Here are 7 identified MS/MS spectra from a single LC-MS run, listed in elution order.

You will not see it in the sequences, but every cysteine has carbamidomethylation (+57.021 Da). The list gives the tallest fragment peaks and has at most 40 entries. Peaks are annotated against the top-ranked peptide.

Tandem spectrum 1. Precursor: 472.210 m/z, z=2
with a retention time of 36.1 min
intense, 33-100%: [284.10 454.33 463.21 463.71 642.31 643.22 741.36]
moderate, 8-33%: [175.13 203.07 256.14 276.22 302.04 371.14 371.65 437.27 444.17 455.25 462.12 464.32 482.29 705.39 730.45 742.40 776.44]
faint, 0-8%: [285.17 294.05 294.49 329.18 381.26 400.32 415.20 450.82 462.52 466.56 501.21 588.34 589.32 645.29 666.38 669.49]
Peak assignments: 175.13 [a2+], 203.07 [b2+], 276.22 [y2-H2O+], 284.10 [b3-H2O+], 294.05 [y2+], 302.04 [b3+], 371.14 [y6++], 381.26 [y3+], 444.17 [b4-H2O+], 462.12 [b4+], 463.21 [prec-H2O++], 482.29 [y4+], 642.31 [y5+], 643.22 [y5+ isotope], 741.36 [y6+], 742.40 [y6+ isotope]
Sequence: DSVCTSFK
Reliability: almost certain, 99%
Elemental formula: C39H62N10O15S
Monoisotopic mass: 942.4117 Da
Intensity explained: 62%
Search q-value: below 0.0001
Precursor neutral mass: 942.405 Da

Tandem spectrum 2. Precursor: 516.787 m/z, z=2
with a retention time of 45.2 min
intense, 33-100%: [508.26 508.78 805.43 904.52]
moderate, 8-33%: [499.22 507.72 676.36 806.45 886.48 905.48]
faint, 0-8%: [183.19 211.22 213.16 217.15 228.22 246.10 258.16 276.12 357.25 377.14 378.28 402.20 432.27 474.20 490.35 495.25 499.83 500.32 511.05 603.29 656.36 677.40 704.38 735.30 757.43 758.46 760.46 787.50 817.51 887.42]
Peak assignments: 211.22 [b2-NH3+], 228.22 [b2+], 258.16 [y2-H2O+], 276.12 [y2+], 357.25 [b3+], 377.14 [y3+], 490.35 [y4+], 508.26 [prec-H2O++], 656.36 [b5+], 676.36 [y5+], 677.40 [y5+ isotope], 757.43 [b6+], 787.50 [y6-H2O+], 805.43 [y6+], 806.45 [y6+ isotope], 886.48 [b7+], 904.52 [y7+], 905.48 [y7+ isotope]
Sequence: KVEWLTEK
Reliability: almost certain, 99%
Elemental formula: C48H77N11O14
Monoisotopic mass: 1031.5651 Da
Intensity explained: 70%
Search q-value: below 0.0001
Precursor neutral mass: 1031.559 Da

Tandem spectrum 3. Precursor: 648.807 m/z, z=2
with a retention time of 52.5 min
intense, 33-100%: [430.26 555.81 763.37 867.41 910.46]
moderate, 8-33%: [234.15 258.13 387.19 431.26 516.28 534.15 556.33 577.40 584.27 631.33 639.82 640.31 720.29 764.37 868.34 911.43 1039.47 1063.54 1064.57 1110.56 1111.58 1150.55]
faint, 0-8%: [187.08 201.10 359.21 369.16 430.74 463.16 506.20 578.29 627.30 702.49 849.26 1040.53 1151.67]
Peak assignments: 187.08 [b2+], 234.15 [y2+], 258.13 [b3+], 359.21 [a4+], 369.16 [b4-H2O+], 387.19 [b4+], 430.26 [y4+], 506.20 [a5+], 516.28 [b5-H2O+], 534.15 [b5+], 555.81 [y10++], 577.40 [y5+], 578.29 [y5+ isotope], 631.33 [y6-NH3+ or b6-H2O+], 639.82 [prec-H2O++], 702.49 [b7-H2O+], 720.29 [b7+], 763.37 [y7+], 764.37 [y7+ isotope], 849.26 [b8-H2O+], 867.41 [b8+], 868.34 [b8+ isotope], 910.46 [y8+], 911.43 [y8+ isotope], 1039.47 [y9+], 1040.53 [y9+ isotope], 1063.54 [b10+], 1064.57 [b10+ isotope], 1110.56 [y10+], 1111.58 [y10+ isotope], 1150.55 [b11+], 1151.67 [b11+ isotope]
Sequence: SVAEFDAM[Oxidation]PVSK
Reliability: almost certain, 99%
Elemental formula: C56H89N13O20S
Monoisotopic mass: 1295.6068 Da
Intensity explained: 88%
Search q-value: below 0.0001
Precursor neutral mass: 1295.599 Da

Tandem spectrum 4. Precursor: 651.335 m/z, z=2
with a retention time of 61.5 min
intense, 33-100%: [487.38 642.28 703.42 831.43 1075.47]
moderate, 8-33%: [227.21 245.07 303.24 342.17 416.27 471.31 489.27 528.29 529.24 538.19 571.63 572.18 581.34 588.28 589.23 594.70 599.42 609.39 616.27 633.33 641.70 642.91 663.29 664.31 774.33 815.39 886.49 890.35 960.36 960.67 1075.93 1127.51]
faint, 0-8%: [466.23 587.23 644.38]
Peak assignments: 227.21 [b2+], 303.24 [y2+], 342.17 [b3+], 416.27 [y3+], 471.31 [b4+], 487.38 [y4+], 528.29 [b5+], 538.19 [y10++], 581.34 [b6-H2O+], 599.42 [b6+ or y5-NH3+], 616.27 [y5+], 642.28 [prec-H2O++], 703.42 [y6+], 774.33 [y7+], 815.39 [b8+], 831.43 [y8+], 886.49 [b9+], 960.36 [y9+], 1075.47 [y10+], 1127.51 [b11+]
Sequence: LLDEGASEALQR
Reliability: almost certain, 99%
Elemental formula: C54H92N16O21
Monoisotopic mass: 1300.6623 Da
Intensity explained: 66%
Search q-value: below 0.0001
Precursor neutral mass: 1300.655 Da

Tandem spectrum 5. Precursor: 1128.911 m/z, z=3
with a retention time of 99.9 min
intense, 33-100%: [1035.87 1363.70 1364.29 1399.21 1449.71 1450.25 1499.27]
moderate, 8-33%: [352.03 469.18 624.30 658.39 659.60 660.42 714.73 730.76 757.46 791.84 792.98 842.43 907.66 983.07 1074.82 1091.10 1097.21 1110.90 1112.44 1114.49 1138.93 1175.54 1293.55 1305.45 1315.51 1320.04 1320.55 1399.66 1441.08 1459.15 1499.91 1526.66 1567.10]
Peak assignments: 469.18 [b6-H2O+], 658.39 [y12++], 757.46 [y14++], 792.98 [b17-H2O++ or y15++], 1035.87 [b22++], 1091.10 [y21++], 1112.44 [b24++], 1315.51 [y12+], 1320.04 [y25++], 1363.70 [y26++], 1399.21 [y27++], 1449.71 [y28++], 1499.27 [y29++]
Sequence: SAGATVTASDDEVIVEGVVAPTPGSEITKEDVLK
Reliability: highly likely, 90%
Elemental formula: C145H242N36O56
Monoisotopic mass: 3383.7195 Da
Intensity explained: 49%
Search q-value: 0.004
Precursor neutral mass: 3383.711 Da

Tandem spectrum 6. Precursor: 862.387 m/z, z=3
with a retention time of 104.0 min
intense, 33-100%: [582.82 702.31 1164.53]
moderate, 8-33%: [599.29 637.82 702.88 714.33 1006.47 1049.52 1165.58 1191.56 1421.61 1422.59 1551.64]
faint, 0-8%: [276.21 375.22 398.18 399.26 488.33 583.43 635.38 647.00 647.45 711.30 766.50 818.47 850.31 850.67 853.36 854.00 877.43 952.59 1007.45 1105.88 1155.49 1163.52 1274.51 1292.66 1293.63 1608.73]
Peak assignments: 276.21 [y2+], 375.22 [y3+], 488.33 [y4+], 582.82 [y10++], 599.29 [b5+], 635.38 [y5+], 637.82 [b11-H2O++], 647.00 [b11++], 647.45 [y11++], 702.31 [b12-H2O++], 711.30 [b12++], 714.33 [b6+], 766.50 [y6+], 952.59 [y8+], 1006.47 [b8+], 1007.45 [b8+ isotope], 1105.88 [b19++], 1155.49 [b20++], 1164.53 [y10+], 1165.58 [y10+ isotope], 1191.56 [b10+], 1274.51 [b11-H2O+], 1292.66 [b11+], 1293.63 [y11+], 1421.61 [b12+], 1422.59 [b12+ isotope]
Sequence: LQLDEDYEGQTEPDGEMFLVEK
Reliability: almost certain, 99%
Elemental formula: C112H169N25O43S
Monoisotopic mass: 2584.1527 Da
Intensity explained: 82%
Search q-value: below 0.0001
Precursor neutral mass: 2584.139 Da

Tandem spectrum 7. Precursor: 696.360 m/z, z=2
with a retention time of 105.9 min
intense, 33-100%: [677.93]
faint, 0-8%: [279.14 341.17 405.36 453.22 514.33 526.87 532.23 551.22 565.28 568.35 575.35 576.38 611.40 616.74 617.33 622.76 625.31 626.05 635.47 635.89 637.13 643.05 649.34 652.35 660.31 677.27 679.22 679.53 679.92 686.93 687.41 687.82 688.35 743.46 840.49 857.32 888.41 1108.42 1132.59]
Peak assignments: 575.35 [y5+], 576.38 [y5+ isotope], 1108.42 [y10+]
Sequence: WPGYLSIAEDIK
Reliability: highly likely, 90%
Elemental formula: C66H98N14O19
Monoisotopic mass: 1390.7133 Da
Intensity explained: 4%
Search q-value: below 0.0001
Precursor neutral mass: 1390.705 Da

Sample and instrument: Taxonomy: Prymnesium parvum. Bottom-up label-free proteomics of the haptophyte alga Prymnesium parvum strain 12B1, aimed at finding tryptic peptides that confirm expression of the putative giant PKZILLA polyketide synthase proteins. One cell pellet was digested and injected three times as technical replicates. Recorded for this sample: strain: 12B1; material: lyophilized cell pellet; extract: tryptic peptides (urea/SDS lysate). The protease here was trypsin. Measured on Orbitrap Fusion (CID). Expect fragment mass errors of up to 0.5 m/z.